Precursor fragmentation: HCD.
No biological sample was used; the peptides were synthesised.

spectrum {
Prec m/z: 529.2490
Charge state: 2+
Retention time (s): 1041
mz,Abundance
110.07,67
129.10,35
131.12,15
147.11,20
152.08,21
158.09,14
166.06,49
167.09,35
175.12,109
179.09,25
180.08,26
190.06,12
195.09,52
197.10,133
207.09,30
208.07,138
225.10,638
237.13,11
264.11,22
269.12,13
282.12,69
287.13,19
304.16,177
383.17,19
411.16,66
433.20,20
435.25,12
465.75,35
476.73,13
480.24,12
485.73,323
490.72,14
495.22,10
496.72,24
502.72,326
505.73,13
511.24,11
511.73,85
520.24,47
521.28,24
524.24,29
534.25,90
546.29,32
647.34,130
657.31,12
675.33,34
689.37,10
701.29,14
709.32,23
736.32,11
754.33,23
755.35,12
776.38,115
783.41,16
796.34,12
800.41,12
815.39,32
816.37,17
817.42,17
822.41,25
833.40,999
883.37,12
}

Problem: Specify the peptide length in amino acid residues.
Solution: It contains 9 residues.

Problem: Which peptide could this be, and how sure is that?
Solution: SHGEITEER
Match confidence: 99%

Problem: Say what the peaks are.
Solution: y1 at 175.12 | y2 at 304.16 | y3 at 433.20 | y4 at 534.25 | y5 at 647.34 | y6 at 776.38 | y7 at 833.40 | y8^2+ at 485.73 | b2 at 225.10 | b3 at 282.12 | b4 at 411.16 | b5 at 524.24 | b7 at 754.33 | y1-NH3 at 158.09 | y2-NH3 at 287.13 | y7-H2O at 815.39 | y7-NH3 at 816.37 | y8-H2O^2+ at 476.73 | b2-H2O at 207.09 | b3-H2O at 264.11 | b7-H2O at 736.32 | a2 at 197.10 | a4 at 383.17 | precursor-H2O^2+ at 520.24 | internal-HG-CO at 167.09 | internal-HG at 195.09 | immonium H at 110.07

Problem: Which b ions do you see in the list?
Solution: b2, b3, b4, b5 and b7.

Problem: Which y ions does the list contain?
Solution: y1, y2, y3, y4, y5, y6, y7 and y8.

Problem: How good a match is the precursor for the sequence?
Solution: We calculate m/z 529.2491, so the error is -0.1 ppm.

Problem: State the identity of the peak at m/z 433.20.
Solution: m/z 433.20: y3, the last 3 residues (EER), charge 1+.